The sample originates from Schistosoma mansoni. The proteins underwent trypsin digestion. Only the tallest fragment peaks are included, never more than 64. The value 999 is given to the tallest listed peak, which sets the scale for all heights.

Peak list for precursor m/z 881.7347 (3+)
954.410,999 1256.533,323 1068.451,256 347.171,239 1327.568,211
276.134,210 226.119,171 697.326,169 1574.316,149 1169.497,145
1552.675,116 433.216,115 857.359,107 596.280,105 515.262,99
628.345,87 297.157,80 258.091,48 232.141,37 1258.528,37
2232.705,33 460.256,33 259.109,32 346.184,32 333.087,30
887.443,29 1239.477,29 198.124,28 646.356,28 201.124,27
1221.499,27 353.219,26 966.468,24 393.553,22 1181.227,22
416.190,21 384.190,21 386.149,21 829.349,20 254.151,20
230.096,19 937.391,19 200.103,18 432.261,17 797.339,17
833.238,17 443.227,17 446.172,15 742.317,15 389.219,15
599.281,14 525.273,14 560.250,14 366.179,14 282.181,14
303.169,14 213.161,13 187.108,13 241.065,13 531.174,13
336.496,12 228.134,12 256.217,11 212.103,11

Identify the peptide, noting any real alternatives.
FQALSVLGDC(+57.02)PQASTNPC(+57.02)TYSNGR - high

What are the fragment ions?
954.410 y8 | 1256.533 y11 | 1068.451 y9 | 347.171 b3 | 1327.568 y12 | 276.134 b2 | 226.119 int PQ | 697.326 y6 | 1169.497 y10 | 1552.675 y14 | 433.216 y4 | 857.359 y7 | 596.280 y5 | 628.345 b6-18 | 297.157 int PQA | 258.091 int C(+57.02)P | 232.141 y2 | 460.256 b4 | 259.109 b2-17 | 346.184 y3 | 333.087 int GDC(+57.02) | 198.124 int PQ-28 | 646.356 b6 | 201.124 int LS | 416.190 y4-17 | 384.190 int PQAS | 386.149 int C(+57.02)PQ | 230.096 int C(+57.02)P-28 | 937.391 y8-17 | 200.103 int QA | 432.261 a4 | 443.227 b4-17 | 446.172 int LGDC(+57.02) | 599.281 int PQASTN | 213.161 int VL | 187.108 int SV | 212.103 int NP

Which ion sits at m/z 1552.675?
The peak at m/z 1552.675 belongs to y14, i.e. the last 14 residues (PQASTNPCTYSNGR), charge 1+.

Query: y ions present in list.
y2, y3, y4, y5, y6, y7, y8, y9, y10, y11, y12 and y14.

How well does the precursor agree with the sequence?
The m/z should be 881.7357 in theory, so the error is -1.2 ppm.

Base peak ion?
That peak, m/z 954.410, is y8: the last 8 residues (PCTYSNGR), charge 1+.